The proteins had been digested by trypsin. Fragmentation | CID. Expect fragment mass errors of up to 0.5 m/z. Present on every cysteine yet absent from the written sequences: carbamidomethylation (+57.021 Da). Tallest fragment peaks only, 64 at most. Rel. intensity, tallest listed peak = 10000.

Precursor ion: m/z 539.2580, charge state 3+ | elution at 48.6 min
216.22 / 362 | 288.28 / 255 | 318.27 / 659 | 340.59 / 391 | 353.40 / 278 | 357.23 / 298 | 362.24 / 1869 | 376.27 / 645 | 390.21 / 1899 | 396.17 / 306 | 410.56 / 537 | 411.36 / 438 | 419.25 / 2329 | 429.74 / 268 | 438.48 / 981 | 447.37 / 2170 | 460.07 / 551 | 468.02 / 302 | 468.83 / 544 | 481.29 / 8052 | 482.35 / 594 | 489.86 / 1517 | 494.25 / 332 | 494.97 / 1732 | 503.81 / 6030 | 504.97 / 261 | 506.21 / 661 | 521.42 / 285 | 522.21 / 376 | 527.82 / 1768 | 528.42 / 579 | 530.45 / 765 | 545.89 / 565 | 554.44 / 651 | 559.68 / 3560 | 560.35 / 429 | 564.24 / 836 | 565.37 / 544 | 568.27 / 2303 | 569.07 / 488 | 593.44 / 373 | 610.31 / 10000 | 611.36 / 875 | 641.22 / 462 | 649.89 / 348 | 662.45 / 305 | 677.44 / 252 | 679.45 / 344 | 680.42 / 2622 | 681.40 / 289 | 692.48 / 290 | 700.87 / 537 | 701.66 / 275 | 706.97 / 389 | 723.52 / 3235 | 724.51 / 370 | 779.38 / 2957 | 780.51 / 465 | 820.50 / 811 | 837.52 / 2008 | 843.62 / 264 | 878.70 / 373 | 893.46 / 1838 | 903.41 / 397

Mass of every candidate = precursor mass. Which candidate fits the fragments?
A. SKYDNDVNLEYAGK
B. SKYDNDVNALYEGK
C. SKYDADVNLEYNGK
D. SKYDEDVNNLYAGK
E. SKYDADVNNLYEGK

Option C: SKYDADVNLEYNGK. Tally of matched b and y ions: 14 for A, 15 for B, 22 for C, 10 for D and 18 for E.

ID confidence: very strong
Assignments:
- y3, 318.27
- y4, 481.29
- y5, 610.31
- y6, 723.52
- y7, 837.52
- y7 2+, 419.25
- y8 2+, 468.83
- y12 2+, 700.87
- b2, 216.22
- b4, 494.25
- b6, 680.42
- b7, 779.38
- b7 2+, 390.21
- b8, 893.46
- b8 2+, 447.37
- b9 2+, 503.81
- b10 2+, 568.27
- b11 2+, 649.89
- b12 2+, 706.97
- y7-NH3, 820.50
- b8-H2O 2+, 438.48
- b9-H2O 2+, 494.97
- b3-NH3 or y6 2+, 362.24
- y4 iso1, 482.35
- y5 iso1, 611.36
- b6 iso1, 681.40
- y6 iso1, 724.51
- b7 iso1, 780.51